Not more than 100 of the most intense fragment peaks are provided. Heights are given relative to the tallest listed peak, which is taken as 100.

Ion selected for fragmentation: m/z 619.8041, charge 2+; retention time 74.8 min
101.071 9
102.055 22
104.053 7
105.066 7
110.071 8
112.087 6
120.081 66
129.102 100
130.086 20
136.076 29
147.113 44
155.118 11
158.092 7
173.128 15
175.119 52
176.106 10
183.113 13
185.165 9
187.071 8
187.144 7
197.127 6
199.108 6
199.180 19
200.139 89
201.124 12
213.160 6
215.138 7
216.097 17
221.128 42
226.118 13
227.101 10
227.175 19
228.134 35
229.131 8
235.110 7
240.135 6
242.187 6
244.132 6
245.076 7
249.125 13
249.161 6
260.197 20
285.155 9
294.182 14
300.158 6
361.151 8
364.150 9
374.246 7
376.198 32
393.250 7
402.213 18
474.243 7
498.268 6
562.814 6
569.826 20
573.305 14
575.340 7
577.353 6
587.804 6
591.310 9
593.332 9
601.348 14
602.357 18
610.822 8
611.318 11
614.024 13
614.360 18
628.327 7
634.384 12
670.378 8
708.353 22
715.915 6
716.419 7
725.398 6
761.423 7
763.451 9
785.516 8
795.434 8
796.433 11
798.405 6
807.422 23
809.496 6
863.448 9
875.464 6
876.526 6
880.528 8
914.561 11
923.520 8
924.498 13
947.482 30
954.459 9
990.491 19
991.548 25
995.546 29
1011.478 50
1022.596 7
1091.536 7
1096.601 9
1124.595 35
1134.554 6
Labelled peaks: 129.102: y1-H2O; 200.139: a2; 120.081: immonium F; 1011.478: y9; 147.113: y1; 228.134: b2; 947.482: y9-CH4SO; 807.422: y7; 102.055: immonium E; 708.353: y6; 130.086: y1-NH3; 294.182: y2; 954.459: y8; 285.155: b3; 593.332: y5; 104.053: immonium M; 393.250: y3; 587.804: prec-CH4SO²⁺; 300.158: AEV internal
Best hit: NLGM[Oxidation]VDAEVFK
P(correct): 0.85
Molecular formula: C54H87N13O18S
Monoisotopic mass: 1237.6013 Da
Precursor error: -6.2 ppm
Share of listed intensity explained: 37%
Bond coverage: 8 of 10
Precursor neutral mass: 1237.594 Da
Order not fixed by the main ion series: N1-L2, A7-E8

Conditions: Protease used: trypsin. The fragmentation method was HCD, and the measurements were made on Orbitrap Exploris 480.